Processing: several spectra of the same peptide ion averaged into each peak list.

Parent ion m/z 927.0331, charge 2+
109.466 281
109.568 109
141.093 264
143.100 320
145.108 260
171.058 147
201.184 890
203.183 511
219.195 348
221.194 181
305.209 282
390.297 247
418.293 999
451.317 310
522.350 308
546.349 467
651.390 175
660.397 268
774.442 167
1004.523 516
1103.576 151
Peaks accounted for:
451.32 y1
522.35 y2
651.39 y3
418.29 b1
546.35 b2
660.40 b3
774.44 b5
1004.52 b7
1103.58 b8
390.30 a1
305.21 tag ion
Putative IDs:
* (itraq8)-IQNGGTEVVEAK(itraq8)	very high
Monoisotopic mass: 1852.0516 Da | Explained intensity: 54% | Order not fixed by the main ion series: T6-E7

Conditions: organism=Arabidopsis thaliana. These are HCD spectra.